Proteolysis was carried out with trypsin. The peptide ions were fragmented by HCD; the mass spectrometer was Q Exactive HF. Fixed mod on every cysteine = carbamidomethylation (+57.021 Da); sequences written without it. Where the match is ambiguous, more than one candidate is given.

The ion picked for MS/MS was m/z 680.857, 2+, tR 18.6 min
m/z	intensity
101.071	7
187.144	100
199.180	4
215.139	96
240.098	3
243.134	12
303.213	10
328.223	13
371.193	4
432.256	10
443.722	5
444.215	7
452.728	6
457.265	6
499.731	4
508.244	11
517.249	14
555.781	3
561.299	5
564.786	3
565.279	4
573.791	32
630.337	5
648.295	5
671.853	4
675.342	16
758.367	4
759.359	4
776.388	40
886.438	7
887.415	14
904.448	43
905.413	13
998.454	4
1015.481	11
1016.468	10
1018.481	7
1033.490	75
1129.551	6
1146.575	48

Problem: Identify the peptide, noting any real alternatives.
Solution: TLIEQTNEERK (near certain)

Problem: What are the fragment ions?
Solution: 187.144: a2 | 215.139: b2 | 1033.490: y8 | 1146.575: y9 | 904.448: y7 | 776.388: y6 | 573.791: y9++ | 675.342: y5 | 517.249: y8++ | 887.415: y7-NH3 | 328.223: b3 | 243.134: internal IE | 1015.481: y8-H2O | 508.244: y8-H2O++ | 303.213: y2 | 432.256: y3 | 1016.468: y8-NH3 | 101.071: imm. Q | 444.215: y7-NH3++ | 886.438: y7-H2O | 1129.551: y9-NH3 | 452.728: y7++ | 457.265: b4 | 630.337: y10++ | 561.299: y4 | 443.722: y7-H2O++ | 565.279: y9-NH3++ | 759.359: y6-NH3 | 671.853: parent-H2O++ | 371.193: internal IEQ | 564.786: y9-H2O++